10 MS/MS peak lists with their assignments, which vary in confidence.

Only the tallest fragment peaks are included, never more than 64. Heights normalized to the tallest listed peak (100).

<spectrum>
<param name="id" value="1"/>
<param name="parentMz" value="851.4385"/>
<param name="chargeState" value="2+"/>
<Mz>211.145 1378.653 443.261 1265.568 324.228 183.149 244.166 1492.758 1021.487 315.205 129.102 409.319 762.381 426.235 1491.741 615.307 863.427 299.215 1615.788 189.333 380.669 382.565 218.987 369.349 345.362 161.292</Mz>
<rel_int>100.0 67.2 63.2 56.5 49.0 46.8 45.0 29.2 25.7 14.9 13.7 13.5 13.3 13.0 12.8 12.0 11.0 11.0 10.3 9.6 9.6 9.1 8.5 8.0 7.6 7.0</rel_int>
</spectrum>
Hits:
* LPLIDESATFGN[Deamidated]QAPK - 98%
Mass error: +0.2 ppm; Cleavages seen: 10 of 15; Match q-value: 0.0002; Source protein: BAG family molecular chaperone regulator 2 (LOC113503329, A0A7E5WKY3); Position in protein: 18-33; Species: Trichoplusia ni
Fragment assignments:
mz,ion
129.102,y1-H2O
183.149,a2
211.145,b2
244.166,y2
315.205,y3
324.228,b3
426.235,y4-NH3
443.261,y4
615.307,y6
762.381,y7
863.427,y8
1021.487,y10
1265.568,y12
1378.653,y13
1491.741,y14

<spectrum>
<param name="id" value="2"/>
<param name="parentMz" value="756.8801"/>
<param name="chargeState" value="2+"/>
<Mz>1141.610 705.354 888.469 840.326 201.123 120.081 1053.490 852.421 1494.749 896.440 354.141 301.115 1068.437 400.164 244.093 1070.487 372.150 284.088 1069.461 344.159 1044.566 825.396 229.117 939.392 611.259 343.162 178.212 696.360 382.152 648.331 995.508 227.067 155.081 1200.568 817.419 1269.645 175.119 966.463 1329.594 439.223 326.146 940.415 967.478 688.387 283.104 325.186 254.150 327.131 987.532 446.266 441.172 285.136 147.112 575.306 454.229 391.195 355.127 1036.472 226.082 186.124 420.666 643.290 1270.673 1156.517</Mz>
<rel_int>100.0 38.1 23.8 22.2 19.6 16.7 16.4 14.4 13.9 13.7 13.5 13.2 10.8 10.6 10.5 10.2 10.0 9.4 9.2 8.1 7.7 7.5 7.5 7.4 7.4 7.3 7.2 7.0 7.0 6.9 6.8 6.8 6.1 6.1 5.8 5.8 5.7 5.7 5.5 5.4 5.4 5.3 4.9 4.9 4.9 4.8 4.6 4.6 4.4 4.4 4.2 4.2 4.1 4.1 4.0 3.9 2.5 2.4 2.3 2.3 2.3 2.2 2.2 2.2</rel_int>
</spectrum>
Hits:
* QN[Deamidated]GAPGVAELEEAVK - 98%
Mass error: -0.7 ppm; Cleavages seen: 11 of 14; Source protein: Bifunctional glutamate/proline--tRNA ligase-like (LOC113506665, A0A7E5WYG7); Position in protein: 1-15; Species: Trichoplusia ni
Fragment assignments:
mz,ion
147.112,y1
226.082,b2-H2O
227.067,b2-NH3
244.093,b2
254.150,int. PGV
283.104,b3-H2O
284.088,b3-NH3
301.115,b3
325.186,int. APGV
344.159,a4
354.141,b4-H2O
355.127,b4-NH3
372.150,b4
446.266,y4
454.229,int. PGVAE
575.306,y5
688.387,y6
817.419,y7
888.469,y8
987.532,y9
1044.566,y10
1141.610,y11
1269.645,y13

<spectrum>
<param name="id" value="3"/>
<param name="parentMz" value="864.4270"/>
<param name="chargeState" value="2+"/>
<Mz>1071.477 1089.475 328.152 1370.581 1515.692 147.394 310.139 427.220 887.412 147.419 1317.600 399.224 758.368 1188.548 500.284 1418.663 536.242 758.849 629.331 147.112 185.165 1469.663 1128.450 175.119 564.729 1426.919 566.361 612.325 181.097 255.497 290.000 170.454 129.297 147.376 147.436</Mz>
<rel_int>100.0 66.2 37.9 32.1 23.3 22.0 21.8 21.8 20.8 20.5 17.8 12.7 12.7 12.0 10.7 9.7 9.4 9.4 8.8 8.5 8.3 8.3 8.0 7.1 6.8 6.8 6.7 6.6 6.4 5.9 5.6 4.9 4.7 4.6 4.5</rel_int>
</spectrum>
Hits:
* LVPTEVW[Oxidation]EEEPVER - 90%
Mass error: -1.1 ppm; Cleavages seen: 10 of 13; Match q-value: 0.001
Fragment assignments:
mz,ion
175.119,y1
185.165,a2
310.139,int. PTE-H2O
328.152,int. PTE
427.220,int. VPTE
500.284,y4
536.242,y8-H2O++
629.331,y5
758.368,y6
887.412,y7
1071.477,y8-H2O
1089.475,y8
1188.548,y9
1317.600,y10
1418.663,y11
1515.692,y12

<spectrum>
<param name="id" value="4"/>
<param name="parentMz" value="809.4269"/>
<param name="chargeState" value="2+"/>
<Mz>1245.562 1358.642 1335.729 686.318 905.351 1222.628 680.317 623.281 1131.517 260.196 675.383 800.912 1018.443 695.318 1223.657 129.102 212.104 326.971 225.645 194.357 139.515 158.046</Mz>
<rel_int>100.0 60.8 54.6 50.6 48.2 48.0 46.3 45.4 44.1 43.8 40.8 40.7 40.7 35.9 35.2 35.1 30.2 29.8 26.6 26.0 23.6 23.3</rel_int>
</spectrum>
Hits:
* NPALEQDDIINILK + a sodium ion in place of a proton (+21.982 Da) (site open) - 90%
Source protein: Nuclear pore complex protein Nup88 (LOC113502744, A0A7E5WHL4); Position in protein: 438-451; Species: Trichoplusia ni
Fragment assignments:
mz,ion
129.102,y1-H2O
212.104,b2
260.196,y2
800.912,parent-NH3++
905.351,b8
1018.443,b9
1131.517,b10
1222.628,y10
1245.562,b11
1335.729,y11
1358.642,b12

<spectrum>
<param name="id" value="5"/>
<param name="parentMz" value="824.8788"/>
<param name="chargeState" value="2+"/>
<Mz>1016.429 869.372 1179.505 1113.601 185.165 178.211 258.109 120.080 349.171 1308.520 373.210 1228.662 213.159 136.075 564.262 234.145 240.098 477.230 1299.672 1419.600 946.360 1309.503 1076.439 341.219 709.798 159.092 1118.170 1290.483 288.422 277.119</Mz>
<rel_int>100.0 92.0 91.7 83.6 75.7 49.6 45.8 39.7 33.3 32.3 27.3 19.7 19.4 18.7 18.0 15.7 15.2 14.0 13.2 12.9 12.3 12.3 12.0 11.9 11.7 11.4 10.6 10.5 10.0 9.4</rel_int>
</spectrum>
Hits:
* LVQEYFSW[Dioxidation]SGADSK - 85%
* none of these - 15%
Mass error: +0.8 ppm; Cleavages seen: 9 of 13; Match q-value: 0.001; Source protein: Elongation factor 1-gamma (LOC113496222, A0A7E5VSE4); Position in protein: 399-412; Species: Trichoplusia ni
Fragment assignments:
mz,ion
120.080,immonium F
136.075,immonium Y
159.092,immonium W
185.165,a2
213.159,b2
234.145,y2
240.098,int. QE-H2O
258.109,int. QE
341.219,b3
349.171,y3
477.230,y5
564.262,y6
709.798,y12-H2O++
869.372,y8
1016.429,y9
1179.505,y10
1308.520,y11

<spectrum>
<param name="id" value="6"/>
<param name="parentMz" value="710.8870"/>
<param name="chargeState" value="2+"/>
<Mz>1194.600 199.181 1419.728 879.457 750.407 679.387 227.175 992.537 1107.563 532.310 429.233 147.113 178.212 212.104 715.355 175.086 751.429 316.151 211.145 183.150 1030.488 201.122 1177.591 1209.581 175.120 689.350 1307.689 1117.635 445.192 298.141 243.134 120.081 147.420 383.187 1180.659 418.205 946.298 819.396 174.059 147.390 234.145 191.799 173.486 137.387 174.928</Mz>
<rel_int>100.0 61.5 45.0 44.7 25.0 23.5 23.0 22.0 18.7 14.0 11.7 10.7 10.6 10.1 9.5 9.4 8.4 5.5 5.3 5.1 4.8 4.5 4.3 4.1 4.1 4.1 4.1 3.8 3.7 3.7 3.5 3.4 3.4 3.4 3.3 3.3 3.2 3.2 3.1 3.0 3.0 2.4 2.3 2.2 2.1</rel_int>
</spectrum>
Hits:
* LLSDLEAFGNTIK - 99%
Mass error: -1.1 ppm; Cleavages seen: 8 of 12; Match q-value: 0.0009; Specificity: one end was not made by the enzyme
Fragment assignments:
mz,ion
120.081,immonium F
147.113,y1
199.181,a2
201.122,int. LS
227.175,b2
243.134,int. LE
298.141,int. LSD-H2O
316.151,int. LSD
429.233,b4
445.192,int. SDLE
532.310,y5
750.407,y7
879.457,y8
992.537,y9
1107.563,y10
1194.600,y11
1307.689,y12

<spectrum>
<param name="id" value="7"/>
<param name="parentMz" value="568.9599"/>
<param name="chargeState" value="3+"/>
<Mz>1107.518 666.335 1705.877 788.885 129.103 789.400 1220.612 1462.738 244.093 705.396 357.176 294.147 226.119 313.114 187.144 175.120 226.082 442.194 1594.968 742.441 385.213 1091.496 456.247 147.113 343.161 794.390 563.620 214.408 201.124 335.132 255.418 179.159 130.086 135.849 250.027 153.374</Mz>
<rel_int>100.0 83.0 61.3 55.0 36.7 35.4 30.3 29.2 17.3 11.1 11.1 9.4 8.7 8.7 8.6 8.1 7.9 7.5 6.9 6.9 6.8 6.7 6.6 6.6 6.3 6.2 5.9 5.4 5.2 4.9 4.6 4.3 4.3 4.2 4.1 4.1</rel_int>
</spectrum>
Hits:
* KNELIPQTN[Deamidated]GYRDR - 90%
Mass error: -0.7 ppm; Cleavages seen: 6 of 13; Source protein: RNA-binding protein 5-like (LOC113499212, A0A7E5W5A0); Position in protein: 600-613; Species: Trichoplusia ni
Fragment assignments:
mz,ion
175.120,y1
226.082,int. NE-H2O
226.119,b2-NH3
244.093,int. NE
357.176,int. NEL
442.194,int. PQTN[Deamidated]
666.335,y5
788.885,y13++
1107.518,y9
1220.612,y10
1462.738,y12

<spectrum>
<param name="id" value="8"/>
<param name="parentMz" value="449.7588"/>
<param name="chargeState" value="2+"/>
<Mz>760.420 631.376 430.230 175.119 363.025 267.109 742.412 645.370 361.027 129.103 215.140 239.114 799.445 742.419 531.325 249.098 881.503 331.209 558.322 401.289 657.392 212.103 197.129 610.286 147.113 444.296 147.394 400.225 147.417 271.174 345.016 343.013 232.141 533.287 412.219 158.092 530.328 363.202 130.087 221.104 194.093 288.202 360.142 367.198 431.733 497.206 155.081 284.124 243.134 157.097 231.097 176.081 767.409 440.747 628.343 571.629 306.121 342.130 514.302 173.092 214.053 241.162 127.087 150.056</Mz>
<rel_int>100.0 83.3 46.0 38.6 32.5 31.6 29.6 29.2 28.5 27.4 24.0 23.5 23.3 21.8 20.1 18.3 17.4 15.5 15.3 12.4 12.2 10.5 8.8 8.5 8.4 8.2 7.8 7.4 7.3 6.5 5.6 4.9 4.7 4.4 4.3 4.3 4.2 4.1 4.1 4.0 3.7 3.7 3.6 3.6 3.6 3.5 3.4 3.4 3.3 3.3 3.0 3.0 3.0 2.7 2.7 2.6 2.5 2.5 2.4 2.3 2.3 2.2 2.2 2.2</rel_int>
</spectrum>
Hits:
* VGPNSIVGR - 99%
Mass error: -0.2 ppm; Cleavages seen: 8 of 8; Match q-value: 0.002; Source protein: Superoxide dismutase [Cu-Zn] (LOC113505811, A0A7E5WV88); Position in protein: 107-115; Species: Trichoplusia ni; Specificity: one end was not made by the enzyme
Fragment assignments:
mz,ion
129.103,a2
157.097,b2
158.092,y1-NH3
175.119,y1
232.141,y2
331.209,y3
363.202,y7-NH3++
400.225,y8++
412.219,int. PNSI
444.296,y4
514.302,y5-NH3
531.325,y5
628.343,y6-NH3
645.370,y6
742.419,y7
799.445,y8

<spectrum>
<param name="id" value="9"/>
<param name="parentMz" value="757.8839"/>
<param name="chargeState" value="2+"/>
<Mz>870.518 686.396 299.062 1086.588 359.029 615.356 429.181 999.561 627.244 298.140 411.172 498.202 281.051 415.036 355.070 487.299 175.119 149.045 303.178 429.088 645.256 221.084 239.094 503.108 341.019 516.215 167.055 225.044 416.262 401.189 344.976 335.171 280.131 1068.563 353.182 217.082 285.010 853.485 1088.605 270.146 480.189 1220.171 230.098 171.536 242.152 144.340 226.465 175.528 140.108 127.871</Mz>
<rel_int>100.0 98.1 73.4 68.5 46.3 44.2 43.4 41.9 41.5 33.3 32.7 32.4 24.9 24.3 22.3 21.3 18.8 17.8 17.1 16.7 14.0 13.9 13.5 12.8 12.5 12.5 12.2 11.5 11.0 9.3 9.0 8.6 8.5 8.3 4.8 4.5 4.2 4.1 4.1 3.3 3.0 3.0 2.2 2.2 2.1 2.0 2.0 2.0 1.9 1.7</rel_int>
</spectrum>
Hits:
* LN[Ammonia-loss]SMSELAAQALQR - 70%
* none of these - 30%
Fragment assignments:
mz,ion
175.119,y1
217.082,int. SE
242.152,int. LQ
270.146,a3
280.131,b3-H2O
298.140,b3
303.178,y2
401.189,a4
411.172,b4-H2O
416.262,y3
429.181,b4
487.299,y4
498.202,b5-H2O
516.215,b5
615.356,y5
627.244,b6-H2O
645.256,b6
686.396,y6
853.485,y8-NH3
870.518,y8
999.561,y9
1086.588,y10

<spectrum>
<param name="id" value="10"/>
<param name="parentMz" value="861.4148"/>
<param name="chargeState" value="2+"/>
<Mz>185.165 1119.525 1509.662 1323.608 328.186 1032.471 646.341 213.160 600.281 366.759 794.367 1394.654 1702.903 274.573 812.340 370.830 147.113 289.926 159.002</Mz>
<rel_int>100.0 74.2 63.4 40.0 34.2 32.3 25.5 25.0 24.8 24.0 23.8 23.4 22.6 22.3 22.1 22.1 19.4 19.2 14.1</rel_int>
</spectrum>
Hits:
* IVDAGFSEEQAEN[Deamidated]ALK - 80%
* none of these - 20%
Fragment assignments:
mz,ion
147.113,y1
185.165,a2
213.160,b2
328.186,b3
646.341,y6
1032.471,y9
1119.525,y10
1323.608,y12
1394.654,y13
1509.662,y14

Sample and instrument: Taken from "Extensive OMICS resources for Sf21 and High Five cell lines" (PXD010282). Species listed for the study: Spodoptera frugiperda and Trichoplusia ni. enzyme=trypsin. Processing: isotope clusters collapsed and converted to charge 1; other peaks left as measured.